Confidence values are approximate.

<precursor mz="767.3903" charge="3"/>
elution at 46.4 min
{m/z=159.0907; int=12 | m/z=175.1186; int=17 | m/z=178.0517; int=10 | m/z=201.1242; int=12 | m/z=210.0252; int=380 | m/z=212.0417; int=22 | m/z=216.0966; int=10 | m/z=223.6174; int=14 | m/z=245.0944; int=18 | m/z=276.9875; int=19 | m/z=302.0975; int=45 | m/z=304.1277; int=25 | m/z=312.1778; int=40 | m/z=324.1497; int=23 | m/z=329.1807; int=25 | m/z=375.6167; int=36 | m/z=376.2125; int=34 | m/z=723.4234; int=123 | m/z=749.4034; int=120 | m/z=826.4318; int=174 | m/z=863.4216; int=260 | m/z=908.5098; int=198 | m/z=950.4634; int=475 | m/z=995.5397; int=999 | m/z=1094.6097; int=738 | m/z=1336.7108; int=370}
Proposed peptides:
1) SSFTQVWQNGAVSGQALQVHR (0.90)
Mods: none
Formula: C100H154N32O31
Monoisotopic mass: 2299.1458 Da
Error: +1.4 ppm
Matched intensity: 61%
Bond coverage: 7 of 20
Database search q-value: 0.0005
Observed mass: 2299.149 Da
Labelled peaks: 175.1186 y1; 312.1778 y2; 723.4234 y6; 908.5098 y8; 995.5397 y9; 1094.6097 y10; 1336.7108 y13; 304.1277 b3-H2O; 329.1807 int. TQV; 159.0907 immonium W

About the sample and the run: The proteins were cleaved with trypsin. Instrument for these spectra: Q Exactive.